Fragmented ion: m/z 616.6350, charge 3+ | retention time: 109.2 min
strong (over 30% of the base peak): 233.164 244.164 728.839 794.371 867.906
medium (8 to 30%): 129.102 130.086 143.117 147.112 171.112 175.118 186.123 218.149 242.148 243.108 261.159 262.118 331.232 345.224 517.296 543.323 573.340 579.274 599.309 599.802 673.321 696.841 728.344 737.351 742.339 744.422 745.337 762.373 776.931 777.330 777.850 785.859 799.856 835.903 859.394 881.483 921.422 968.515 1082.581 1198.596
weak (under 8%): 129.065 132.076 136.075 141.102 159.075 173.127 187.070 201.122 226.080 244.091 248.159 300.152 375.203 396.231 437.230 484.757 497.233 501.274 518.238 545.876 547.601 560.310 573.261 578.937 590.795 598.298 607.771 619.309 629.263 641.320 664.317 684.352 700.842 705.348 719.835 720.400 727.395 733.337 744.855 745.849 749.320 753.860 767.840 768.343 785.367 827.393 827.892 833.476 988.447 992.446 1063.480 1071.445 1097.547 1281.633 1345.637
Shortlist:
1. IFNQM[+15.9949]TESHQVGELAK, firm
Elemental formula: C79H126N22O27S; Bonds covered: 13 of 15; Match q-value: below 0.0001; Observed mass: 1846.883 Da; Residues whose order the peaks leave open: Q10-V11, G12-E13
Labelled peaks:
147.112	y1+
218.149	y2+
331.232	y3+
517.296	y5+
744.422	y7+
881.483	y8+
968.515	y9+
484.757	y9++
1097.547	y10+
1198.596	y11+
599.802	y11++
1345.637	y12+
673.321	y12++
737.351	y13++
794.371	y14++
867.906	y15++
578.937	y15+++
261.159	b2+
375.203	b3+
129.102	y1-H2O+
130.086	y1-NH3+
201.122	y2-NH3+
727.395	y7-NH3+
590.795	y11-H2O++
1281.633	y12-CH4SO+
641.320	y12-CH4SO++
664.317	y12-H2O++
705.348	y13-CH4SO++
728.344	y13-H2O++
728.839	y13-NH3++
762.373	y14-CH4SO++
785.367	y14-H2O++
785.859	y14-NH3++
835.903	y15-CH4SO++
859.394	y15-NH3++
733.337	b6-H2O+
233.164	a2+
159.075	internal GE-CO
187.070	internal GE
243.108	internal NQ
262.118	internal FN
300.152	internal GEL
579.274	y15+++ M+1

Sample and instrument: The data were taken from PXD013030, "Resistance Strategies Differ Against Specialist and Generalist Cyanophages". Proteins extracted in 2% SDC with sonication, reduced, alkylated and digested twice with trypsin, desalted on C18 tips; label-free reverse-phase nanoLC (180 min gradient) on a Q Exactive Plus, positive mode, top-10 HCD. The sample: organism: Synechococcus; treatment: cyanophage infection. The digest was prepared with trypsin. These are HCD spectra.